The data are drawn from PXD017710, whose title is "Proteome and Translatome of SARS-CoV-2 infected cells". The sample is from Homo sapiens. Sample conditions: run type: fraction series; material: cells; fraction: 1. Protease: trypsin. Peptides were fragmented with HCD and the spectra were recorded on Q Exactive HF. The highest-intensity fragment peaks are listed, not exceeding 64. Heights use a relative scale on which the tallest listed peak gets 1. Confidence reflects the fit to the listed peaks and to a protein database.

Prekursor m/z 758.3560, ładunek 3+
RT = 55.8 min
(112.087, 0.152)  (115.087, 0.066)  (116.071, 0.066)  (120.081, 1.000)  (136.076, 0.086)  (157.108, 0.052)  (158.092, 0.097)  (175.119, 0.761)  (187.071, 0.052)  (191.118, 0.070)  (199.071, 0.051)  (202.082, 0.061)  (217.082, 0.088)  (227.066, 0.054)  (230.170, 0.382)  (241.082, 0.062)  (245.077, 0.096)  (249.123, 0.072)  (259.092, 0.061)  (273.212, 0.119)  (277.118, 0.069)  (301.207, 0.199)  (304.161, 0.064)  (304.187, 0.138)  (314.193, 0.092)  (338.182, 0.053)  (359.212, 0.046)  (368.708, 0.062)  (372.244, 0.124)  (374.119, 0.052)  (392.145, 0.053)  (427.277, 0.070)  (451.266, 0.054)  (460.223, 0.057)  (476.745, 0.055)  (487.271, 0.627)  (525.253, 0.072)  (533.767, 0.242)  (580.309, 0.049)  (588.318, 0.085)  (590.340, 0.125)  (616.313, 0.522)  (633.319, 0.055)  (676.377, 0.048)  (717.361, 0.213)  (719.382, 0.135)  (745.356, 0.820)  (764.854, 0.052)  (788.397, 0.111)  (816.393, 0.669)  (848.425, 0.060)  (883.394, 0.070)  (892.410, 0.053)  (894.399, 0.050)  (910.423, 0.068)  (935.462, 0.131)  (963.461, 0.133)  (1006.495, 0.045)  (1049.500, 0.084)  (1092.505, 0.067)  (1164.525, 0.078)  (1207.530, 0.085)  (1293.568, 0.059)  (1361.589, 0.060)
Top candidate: [TMT6plex]-AADEEAFEDNSEEYIRR (confident)
Mods: a TMT 6/10/11-plex tag on the N-terminus
Formula: C93[13C]4H146N25[15N]O37
Calculated mass: 2272.0447 Da
Explained intensity: 90%
Cleavages seen: 13 of 16
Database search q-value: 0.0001
Protein: Exportin-2 (CSE1L, P55060)
Location: 356-372
Taxon: Homo sapiens
Precursor neutral mass: 2272.046 Da
Order taken from the database: S11-E12, Y14-R16
What each peak is:
112.087	immonium R-NH3
120.081	immonium F
136.076	immonium Y
157.108	y(1)-H2O+
158.092	y(1)-NH3+
175.119	y(1)+
187.071	AD internal
199.071	SE-H2O internal
202.082	NS internal
217.082	SE internal
227.066	DE-H2O internal
230.170	whole tag
241.082	EE-H2O internal
245.077	DE internal
249.123	FE-CO internal
259.092	EE internal
273.212	a(1)+
277.118	FE internal
301.207	b(1)+
304.187	y(4)++
314.193	y(2)-NH3+
368.708	y(5)++
372.244	b(2)+
374.119	DEE internal
392.145	FED internal
427.277	y(3)-NH3+
476.745	y(7)++
487.271	b(3)+
525.253	y(8)-NH3++
533.767	y(8)++
588.318	a(4)+
590.340	y(4)-NH3+
616.313	b(4)+
717.361	a(5)+
719.382	y(5)-NH3+
745.356	b(5)+
764.854	y(12)++
788.397	a(6)+
816.393	b(6)+
848.425	y(6)-NH3+
935.462	y(7)-NH3+
963.461	b(7)+
1049.500	y(8)-NH3+
1092.505	b(8)+
1164.525	y(9)-NH3+
1207.530	b(9)+
1293.568	y(10)-NH3+